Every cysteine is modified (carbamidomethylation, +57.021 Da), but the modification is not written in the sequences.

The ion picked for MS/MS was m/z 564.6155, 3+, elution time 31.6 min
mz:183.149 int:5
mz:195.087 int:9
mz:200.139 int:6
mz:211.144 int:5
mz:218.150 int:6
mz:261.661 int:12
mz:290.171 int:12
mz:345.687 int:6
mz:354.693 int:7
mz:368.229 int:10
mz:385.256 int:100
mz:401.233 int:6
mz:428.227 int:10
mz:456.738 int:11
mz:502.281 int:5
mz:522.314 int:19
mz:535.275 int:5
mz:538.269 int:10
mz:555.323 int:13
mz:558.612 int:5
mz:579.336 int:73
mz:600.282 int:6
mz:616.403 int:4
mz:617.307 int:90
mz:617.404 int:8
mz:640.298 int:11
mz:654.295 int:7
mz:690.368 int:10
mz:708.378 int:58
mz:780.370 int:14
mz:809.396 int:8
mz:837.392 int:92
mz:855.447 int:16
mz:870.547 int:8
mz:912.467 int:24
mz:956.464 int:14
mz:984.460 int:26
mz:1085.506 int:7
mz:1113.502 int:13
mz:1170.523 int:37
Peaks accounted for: {"y3 +PLR": 385.256, "y4 +H": 522.314, "y4++": 261.661, "y5 +G": 579.336, "y5++": 290.171, "y6 +E": 708.378, "y6++": 354.693, "y7 +F": 855.447, "y7++": 428.227, "y8 +G": 912.467, "y8++": 456.738, "y9++ +Y": 538.269, "b3 +RIM": 401.233, "b4 +T": 502.281, "b5 +D": 617.307, "b6 +Y": 780.370, "b7 +G": 837.392, "b8 +F": 984.460, "b9 +E": 1113.502, "b10 +G": 1170.523, "b11++ +H": 654.295, "y3-NH3": 368.229, "y6-H2O": 690.368, "y6-H2O++": 345.687, "b5-NH3": 600.282, "a7": 809.396, "a8": 956.464, "a9": 1085.506, "p-H2O+++": 558.612, "int(PL-CO)": 183.149, "int(GH)": 195.087, "int(PL)": 211.144}
Possible peptides: {"RIMTDYGFEGHPLR": "almost certain, 99%"}
Mods: none
Elemental formula: C75H114N22O21S
Calculated mass: 1690.8250 Da
From protein: NADH-ubiquinone oxidoreductase 30.4 kDa subunit-like protein (CTHT_0043400, G0S8U1)
Location: 210-223
Organism: Chaetomium thermophilum
Observed mass: 1690.825 Da
Order not shown by the fragments: R1-M3, P12-R14

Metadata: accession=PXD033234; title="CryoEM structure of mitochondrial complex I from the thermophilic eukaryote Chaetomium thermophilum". Species of origin: Thermochaetoides thermophila. Sample details: material: purified mitochondrial complex I. Peptides were generated by digestion with trypsin. Tandem mass spectra were obtained on Orbitrap Fusion Lumos by means of HCD fragmentation.